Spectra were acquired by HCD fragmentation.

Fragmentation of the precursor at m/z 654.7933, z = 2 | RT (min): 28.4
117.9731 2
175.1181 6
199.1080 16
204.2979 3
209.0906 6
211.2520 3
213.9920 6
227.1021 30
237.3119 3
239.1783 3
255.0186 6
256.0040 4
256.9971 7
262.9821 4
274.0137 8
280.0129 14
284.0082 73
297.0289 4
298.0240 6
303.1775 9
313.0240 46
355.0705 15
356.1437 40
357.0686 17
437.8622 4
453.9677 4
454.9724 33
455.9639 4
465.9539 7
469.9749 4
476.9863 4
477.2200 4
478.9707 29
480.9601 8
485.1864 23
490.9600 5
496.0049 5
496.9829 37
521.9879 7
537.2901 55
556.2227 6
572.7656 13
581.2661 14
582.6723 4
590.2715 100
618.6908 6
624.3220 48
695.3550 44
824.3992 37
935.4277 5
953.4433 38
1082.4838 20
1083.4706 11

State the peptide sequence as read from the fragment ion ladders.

The precursor at m/z 654.7933 with charge 2+ has a neutral mass of 1307.572 Da.

The y ions, taken from the C-terminus, build up from water plus a proton (19.018):
y1 175.1181: +156.1003 = R
y2 303.1775: +128.0594 = Q
y4 537.2901: +234.1126 = tentatively A + Y, or F + S, or H + P, order unknown
y5 624.3220: +87.0319 = S
y6 695.3550: +71.0330 = A
y7 824.3992: +129.0442 = E
y8 953.4433: +129.0441 = E
y9 1082.4838: +129.0405 = E
Step from the final y ion to the whole peptide (MH+): 226.10 = tentatively E + P, order unknown

From a start of one proton (1.007), the b ions read from the N-terminal end:
b2 227.1021: +226.0948 = tentatively E + P, order unknown
b3 356.1437: +129.0416 = E
b4 485.1864: +129.0427 = E

Reading, N- to C-terminus: <gap 226.0948>EEEAS<gap 234.1126>QR (unresolved stretches are given as masses).

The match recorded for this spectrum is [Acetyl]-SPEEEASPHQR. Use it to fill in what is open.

226.0948: [Acetyl]-SP, 226.095 by calculation
234.1126: PH, 234.112 by calculation
Whole peptide: calculated 1307.574 Da, measured 1307.572.

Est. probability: 99%
Ion assignments: 175.12 [y1] | 303.18 [y2] | 537.29 [y4] | 624.32 [y5] | 695.36 [y6] | 824.40 [y7] | 953.44 [y8] | 477.22 [y8^2] | 1082.48 [y9] | 590.27 [y10^2] | 227.10 [b2] | 356.14 [b3] | 485.19 [b4] | 935.43 [y8-H2O] | 581.27 [y10-H2O^2] | 209.09 [b2-H2O] | 199.11 [a2] | 556.22 [internal PEEEA]